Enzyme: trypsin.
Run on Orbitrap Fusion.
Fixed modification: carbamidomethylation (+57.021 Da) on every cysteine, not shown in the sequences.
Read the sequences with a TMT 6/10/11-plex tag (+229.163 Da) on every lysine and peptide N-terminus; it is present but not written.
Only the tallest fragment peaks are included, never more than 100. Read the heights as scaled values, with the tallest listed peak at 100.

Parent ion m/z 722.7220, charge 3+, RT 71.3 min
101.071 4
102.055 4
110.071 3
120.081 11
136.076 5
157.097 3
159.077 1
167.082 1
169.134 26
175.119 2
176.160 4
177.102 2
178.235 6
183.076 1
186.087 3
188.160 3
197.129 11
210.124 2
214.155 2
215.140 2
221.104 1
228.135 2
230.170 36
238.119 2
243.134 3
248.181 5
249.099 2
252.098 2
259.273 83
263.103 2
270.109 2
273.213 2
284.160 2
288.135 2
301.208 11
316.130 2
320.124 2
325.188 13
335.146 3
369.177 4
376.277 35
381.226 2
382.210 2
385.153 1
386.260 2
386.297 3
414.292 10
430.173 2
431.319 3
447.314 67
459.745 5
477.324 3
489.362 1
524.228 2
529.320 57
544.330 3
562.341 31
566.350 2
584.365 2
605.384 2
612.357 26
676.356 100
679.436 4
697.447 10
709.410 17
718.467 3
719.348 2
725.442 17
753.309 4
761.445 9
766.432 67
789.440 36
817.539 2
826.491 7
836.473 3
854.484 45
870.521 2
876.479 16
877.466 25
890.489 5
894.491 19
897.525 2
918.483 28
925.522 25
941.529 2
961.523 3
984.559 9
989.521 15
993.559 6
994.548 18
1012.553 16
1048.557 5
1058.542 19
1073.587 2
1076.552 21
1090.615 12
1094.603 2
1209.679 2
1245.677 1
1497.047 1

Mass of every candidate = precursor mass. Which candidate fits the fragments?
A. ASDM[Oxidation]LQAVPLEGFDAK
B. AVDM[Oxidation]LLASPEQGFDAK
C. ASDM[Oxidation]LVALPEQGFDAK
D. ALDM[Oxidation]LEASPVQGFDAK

The answer is D. How many b and y ions does each candidate match? 6 for A, 7 for B, 7 for C and 16 for D.

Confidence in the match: very high
Ions assigned:
376.277,y1+
447.314,y2+
562.341,y3+
709.410,y4+
766.432,y5+
894.491,y6+
993.559,y7+
1090.615,y8+
301.208,b1+
414.292,b2+
529.320,b3+
676.356,b4+
789.440,b5+
918.483,b6+
989.521,b7+
1076.552,b8+
544.330,y3-H2O+
876.479,y6-H2O+
877.466,y6-NH3+
1073.587,y8-NH3+
612.357,b4-CH4SO+
725.442,b5-CH4SO+
854.484,b6-CH4SO+
925.522,b7-CH4SO+
1012.553,b8-CH4SO+
1058.542,b8-H2O+
273.213,a1+
386.297,a2+
761.445,a5+
890.489,a6+
961.523,a7+
1048.557,a8+
159.077,int(AS)
169.134,int(PV-CO)
186.087,int(QG)
197.129,int(PV)
215.140,int(LE-CO)
228.135,int(VQ)
243.134,int(LE)
263.103,int(FD)
284.160,int(SPV)
320.124,int(GFD)
325.188,int(PVQ)
382.210,int(PVQG)
101.071,imm(Q)
102.055,imm(E)
120.081,imm(F)
230.170,whole tag